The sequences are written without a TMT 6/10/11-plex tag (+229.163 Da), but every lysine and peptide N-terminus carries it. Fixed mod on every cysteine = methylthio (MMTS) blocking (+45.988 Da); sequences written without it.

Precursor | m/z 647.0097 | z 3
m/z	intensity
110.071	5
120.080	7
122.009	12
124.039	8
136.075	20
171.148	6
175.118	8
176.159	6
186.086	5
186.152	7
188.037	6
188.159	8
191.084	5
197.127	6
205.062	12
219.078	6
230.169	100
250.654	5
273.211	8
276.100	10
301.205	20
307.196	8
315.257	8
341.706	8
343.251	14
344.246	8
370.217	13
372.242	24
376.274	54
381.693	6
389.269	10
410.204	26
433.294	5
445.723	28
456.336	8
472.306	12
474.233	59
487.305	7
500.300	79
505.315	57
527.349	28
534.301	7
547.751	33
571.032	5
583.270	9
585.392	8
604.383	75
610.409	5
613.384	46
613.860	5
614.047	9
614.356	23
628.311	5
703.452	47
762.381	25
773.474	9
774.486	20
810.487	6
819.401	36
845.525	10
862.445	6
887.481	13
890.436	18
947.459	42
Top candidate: AAQLCGAGM[+15.9949]AAVVEK (prob. 0.99)
Modifications: oxidation on M9; Elemental formula: C76[13C]8H145N19[15N]2O24S3; Monoisotopic mass: 1938.0143 Da; Precursor mass error: -3.6 ppm; Intensity explained: 62%; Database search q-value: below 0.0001; Precursor neutral mass: 1938.007 Da; Residues the ladder does not order: none
Marked peaks:
| m/z | ion |
|---|---|
| 376.274 | y1 |
| 505.315 | y2 |
| 604.383 | y3 |
| 703.452 | y4 |
| 774.486 | y5 |
| 845.525 | y6 |
| 301.205 | b1 |
| 372.242 | b2 |
| 500.300 | b3 |
| 613.384 | b4 |
| 762.381 | b5 |
| 819.401 | b6 |
| 890.436 | b7 |
| 947.459 | b8 |
| 487.305 | y2-H2O |
| 273.211 | a1 |
| 344.246 | a2 |
| 472.306 | a3 |
| 585.392 | a4 |
| 862.445 | a7 |
| 186.086 | internal GAG |
| 191.084 | internal M[+15.9949]A-CO |
| 205.062 | internal GM[+15.9949] |
| 219.078 | internal M[+15.9949]A |
| 276.100 | internal AGM[+15.9949] |
| 230.169 | intact tag |

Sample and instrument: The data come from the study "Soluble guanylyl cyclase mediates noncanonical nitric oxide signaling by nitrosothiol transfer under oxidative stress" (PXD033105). The study covers Mus musculus and Rattus norvegicus. Proteolytic enzyme: trypsin. For these measurements the instrument was Q Exactive HF.